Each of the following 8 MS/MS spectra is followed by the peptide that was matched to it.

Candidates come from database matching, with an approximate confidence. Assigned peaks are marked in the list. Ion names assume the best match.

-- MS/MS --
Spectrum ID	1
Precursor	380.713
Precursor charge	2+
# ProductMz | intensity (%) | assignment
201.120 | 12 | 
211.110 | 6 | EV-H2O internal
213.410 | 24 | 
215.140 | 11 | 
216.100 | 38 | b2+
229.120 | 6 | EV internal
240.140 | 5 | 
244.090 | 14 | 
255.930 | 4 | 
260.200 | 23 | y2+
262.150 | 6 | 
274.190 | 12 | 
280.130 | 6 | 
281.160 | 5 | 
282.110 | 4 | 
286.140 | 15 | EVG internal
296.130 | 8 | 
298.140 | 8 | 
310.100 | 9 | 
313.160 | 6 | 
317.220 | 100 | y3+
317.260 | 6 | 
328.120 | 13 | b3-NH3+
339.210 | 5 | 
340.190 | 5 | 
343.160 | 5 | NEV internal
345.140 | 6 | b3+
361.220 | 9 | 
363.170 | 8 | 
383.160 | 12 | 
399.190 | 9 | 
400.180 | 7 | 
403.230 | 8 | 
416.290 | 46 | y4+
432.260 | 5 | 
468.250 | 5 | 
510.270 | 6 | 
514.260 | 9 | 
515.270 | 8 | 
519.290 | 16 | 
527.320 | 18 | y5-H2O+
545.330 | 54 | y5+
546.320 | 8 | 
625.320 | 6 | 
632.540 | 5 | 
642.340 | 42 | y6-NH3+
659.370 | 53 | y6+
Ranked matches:
  TNEVGLK | 98%
Chemical formula: C32H57N9O12
Monoisotopic mass: 759.4127 Da

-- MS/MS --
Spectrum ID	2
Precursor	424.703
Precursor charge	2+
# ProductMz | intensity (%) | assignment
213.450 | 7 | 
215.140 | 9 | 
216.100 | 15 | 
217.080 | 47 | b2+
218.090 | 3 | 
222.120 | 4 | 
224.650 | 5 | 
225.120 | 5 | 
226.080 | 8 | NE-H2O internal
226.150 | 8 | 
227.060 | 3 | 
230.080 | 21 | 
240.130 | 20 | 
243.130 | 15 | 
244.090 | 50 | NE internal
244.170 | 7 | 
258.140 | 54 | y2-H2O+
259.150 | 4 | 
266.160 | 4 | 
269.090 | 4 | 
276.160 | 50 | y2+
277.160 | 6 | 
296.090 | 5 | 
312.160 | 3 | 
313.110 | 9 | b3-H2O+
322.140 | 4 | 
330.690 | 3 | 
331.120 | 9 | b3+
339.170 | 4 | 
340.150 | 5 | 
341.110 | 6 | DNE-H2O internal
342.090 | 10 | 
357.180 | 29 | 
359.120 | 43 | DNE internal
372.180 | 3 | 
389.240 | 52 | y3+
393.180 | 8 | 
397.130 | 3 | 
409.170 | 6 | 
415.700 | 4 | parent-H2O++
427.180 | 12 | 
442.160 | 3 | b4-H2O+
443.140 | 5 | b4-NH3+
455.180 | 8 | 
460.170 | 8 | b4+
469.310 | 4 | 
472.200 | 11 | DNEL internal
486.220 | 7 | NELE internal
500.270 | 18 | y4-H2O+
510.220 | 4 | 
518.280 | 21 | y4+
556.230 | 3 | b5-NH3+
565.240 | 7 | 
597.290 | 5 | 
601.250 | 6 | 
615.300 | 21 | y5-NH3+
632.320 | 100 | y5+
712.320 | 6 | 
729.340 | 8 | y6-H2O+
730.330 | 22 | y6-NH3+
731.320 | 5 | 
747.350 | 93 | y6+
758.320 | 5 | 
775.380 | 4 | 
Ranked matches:
  TDNELEK | 98%
Chemical formula: C34H57N9O16
Monoisotopic mass: 847.3923 Da

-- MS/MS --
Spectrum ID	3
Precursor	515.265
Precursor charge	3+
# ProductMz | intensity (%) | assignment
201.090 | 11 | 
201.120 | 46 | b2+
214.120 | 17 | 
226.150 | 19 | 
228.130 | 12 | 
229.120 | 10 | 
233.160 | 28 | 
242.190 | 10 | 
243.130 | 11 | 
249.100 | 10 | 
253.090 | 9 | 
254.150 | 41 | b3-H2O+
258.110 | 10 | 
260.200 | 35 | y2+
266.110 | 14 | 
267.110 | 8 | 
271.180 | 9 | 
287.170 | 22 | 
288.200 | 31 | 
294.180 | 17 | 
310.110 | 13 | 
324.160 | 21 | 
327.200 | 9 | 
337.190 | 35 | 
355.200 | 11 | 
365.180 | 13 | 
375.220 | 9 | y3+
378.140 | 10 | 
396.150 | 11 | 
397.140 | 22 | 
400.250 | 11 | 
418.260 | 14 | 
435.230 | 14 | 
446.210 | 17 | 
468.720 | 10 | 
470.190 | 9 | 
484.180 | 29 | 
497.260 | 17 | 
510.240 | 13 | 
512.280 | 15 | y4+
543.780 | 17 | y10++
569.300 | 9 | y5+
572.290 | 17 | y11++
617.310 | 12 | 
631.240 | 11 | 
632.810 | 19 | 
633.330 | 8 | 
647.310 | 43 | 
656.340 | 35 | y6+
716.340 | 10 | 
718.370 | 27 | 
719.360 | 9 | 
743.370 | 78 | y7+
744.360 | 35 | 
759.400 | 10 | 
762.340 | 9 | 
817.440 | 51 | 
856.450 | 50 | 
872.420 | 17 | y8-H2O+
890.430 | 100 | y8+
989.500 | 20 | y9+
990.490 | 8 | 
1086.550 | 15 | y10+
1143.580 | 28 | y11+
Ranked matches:
  ISAEGPVFSSGHDLK | 99%
Chemical formula: C68H106N18O23
Monoisotopic mass: 1542.7678 Da

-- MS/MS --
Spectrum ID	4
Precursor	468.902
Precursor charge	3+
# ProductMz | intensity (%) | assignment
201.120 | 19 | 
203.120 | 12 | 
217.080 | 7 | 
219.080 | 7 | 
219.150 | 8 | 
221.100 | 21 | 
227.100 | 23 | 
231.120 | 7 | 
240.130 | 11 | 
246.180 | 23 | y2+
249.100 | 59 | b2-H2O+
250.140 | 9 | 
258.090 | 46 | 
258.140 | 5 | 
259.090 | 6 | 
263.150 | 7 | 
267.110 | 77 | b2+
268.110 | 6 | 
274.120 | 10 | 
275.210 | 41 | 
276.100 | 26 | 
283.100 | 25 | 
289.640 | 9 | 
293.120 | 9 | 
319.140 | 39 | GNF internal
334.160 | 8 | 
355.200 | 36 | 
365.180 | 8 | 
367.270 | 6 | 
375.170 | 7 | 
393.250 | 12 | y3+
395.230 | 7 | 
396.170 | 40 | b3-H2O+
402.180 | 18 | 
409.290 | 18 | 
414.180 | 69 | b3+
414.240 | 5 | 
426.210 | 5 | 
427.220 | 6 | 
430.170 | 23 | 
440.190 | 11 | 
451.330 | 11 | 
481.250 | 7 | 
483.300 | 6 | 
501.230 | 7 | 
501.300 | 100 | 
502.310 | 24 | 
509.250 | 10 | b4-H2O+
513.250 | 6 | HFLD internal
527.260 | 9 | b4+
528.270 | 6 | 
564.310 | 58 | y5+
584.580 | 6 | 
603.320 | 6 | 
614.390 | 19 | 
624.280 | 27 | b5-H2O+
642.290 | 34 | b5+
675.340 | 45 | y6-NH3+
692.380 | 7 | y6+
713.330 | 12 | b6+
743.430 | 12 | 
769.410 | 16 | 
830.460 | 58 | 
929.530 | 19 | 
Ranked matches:
  EHFLDAQGNFVK | 99%
Chemical formula: C64H93N17O19
Monoisotopic mass: 1403.6834 Da

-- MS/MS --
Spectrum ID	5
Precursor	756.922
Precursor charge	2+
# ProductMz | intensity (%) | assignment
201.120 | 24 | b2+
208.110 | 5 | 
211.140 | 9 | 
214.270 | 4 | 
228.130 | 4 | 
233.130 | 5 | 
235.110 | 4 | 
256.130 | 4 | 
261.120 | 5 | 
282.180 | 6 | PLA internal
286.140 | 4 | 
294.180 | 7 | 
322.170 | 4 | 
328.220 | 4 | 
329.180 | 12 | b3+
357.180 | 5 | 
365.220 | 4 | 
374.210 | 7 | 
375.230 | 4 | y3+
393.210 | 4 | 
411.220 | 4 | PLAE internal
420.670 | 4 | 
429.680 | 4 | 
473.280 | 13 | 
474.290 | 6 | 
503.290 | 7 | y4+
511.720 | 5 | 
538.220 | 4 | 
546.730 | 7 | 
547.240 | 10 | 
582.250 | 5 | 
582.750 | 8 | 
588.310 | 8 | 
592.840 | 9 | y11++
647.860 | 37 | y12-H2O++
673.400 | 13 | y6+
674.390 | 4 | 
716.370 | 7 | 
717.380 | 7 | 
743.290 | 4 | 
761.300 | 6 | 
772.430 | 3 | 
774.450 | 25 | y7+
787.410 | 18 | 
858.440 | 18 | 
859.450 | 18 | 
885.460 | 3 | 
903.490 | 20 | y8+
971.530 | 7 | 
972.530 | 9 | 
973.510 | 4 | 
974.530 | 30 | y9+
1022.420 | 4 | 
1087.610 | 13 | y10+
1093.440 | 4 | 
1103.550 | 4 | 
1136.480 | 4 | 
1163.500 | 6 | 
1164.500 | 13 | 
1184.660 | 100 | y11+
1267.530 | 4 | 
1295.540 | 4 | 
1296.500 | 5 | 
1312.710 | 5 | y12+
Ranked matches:
  TVQPLAETGLQLSR | 99%
Chemical formula: C65H113N19O22
Monoisotopic mass: 1511.8308 Da

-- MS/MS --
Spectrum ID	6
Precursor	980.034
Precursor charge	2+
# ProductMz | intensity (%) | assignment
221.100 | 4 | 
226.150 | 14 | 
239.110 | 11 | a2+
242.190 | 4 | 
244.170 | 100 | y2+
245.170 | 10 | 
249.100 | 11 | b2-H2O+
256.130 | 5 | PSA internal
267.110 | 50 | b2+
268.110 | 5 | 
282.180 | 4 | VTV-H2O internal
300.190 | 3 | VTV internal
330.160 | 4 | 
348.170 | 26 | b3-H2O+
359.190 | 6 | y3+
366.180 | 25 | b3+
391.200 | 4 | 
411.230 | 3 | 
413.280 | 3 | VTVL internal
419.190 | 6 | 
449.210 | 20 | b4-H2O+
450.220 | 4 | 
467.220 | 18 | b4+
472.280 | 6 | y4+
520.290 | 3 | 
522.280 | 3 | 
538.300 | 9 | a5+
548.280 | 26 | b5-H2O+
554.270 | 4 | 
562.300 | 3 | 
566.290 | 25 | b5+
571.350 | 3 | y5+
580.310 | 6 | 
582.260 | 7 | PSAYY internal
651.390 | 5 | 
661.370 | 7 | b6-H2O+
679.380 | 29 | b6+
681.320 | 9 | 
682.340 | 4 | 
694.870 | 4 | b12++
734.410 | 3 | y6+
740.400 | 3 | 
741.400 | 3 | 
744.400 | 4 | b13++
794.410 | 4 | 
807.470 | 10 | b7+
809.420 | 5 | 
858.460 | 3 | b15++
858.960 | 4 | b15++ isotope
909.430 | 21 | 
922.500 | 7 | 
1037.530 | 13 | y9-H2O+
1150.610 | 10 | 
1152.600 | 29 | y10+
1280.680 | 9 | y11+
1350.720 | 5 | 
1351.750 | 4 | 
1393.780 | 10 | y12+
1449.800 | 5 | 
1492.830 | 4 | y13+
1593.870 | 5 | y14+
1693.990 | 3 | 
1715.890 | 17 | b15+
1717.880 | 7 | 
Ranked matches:
  HEVTVLKPSAYYVLDPK | 99%
Chemical formula: C92H143N21O26
Monoisotopic mass: 1958.0513 Da

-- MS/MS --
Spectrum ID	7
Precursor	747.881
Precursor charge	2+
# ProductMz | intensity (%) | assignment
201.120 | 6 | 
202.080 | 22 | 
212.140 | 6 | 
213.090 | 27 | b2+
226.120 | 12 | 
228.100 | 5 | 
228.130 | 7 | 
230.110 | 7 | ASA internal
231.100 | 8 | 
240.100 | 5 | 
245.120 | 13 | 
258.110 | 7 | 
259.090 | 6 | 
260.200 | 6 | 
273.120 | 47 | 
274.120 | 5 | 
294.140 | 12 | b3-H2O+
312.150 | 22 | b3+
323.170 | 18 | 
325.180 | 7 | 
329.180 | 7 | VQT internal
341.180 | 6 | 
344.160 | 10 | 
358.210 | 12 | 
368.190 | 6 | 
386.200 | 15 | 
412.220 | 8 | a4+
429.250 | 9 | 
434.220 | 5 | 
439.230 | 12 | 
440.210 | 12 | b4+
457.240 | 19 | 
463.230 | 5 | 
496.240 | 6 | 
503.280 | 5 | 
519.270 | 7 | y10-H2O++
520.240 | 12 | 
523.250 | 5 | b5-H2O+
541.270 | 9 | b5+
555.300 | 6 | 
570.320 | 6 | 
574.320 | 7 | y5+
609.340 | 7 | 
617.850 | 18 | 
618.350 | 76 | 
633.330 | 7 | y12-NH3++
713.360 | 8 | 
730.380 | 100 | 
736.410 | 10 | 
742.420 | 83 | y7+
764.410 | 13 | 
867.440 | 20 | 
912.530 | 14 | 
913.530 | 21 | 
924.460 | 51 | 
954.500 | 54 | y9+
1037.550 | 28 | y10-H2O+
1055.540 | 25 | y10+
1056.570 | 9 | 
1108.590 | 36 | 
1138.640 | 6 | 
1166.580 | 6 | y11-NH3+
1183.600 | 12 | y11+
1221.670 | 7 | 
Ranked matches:
  DPVQTPDPASAQLR | 90%
Chemical formula: C63H103N19O23
Monoisotopic mass: 1493.7474 Da

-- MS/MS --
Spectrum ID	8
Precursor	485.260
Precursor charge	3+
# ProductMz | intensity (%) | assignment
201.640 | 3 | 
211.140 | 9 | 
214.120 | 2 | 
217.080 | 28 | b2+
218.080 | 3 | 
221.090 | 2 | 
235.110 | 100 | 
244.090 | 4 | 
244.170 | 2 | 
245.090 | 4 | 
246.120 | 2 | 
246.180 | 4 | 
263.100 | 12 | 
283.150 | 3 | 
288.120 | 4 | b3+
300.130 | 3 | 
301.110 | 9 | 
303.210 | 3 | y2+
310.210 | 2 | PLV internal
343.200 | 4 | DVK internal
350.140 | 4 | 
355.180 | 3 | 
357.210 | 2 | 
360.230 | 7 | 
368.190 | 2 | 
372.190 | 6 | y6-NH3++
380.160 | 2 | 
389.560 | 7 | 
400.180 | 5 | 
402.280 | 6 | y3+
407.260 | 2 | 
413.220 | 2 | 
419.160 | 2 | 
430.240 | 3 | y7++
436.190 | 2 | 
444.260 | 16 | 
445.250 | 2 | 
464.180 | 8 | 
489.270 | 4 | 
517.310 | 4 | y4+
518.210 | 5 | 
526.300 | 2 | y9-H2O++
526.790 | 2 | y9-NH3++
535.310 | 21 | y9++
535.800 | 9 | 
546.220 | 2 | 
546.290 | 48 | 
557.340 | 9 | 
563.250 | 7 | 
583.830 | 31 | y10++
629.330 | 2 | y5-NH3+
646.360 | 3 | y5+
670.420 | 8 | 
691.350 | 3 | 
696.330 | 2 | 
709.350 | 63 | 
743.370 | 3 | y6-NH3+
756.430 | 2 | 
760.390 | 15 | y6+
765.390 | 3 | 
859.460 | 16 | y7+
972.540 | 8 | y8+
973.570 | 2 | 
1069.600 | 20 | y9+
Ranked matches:
  SEAPPLVNEDVKR | 99%
Chemical formula: C62H104N18O22
Monoisotopic mass: 1452.7573 Da

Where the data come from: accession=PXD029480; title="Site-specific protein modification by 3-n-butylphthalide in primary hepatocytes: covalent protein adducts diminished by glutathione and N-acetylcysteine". The sample was prepared from Rattus norvegicus. Protein cleavage by trypsin. Run on Q Exactive HF-X.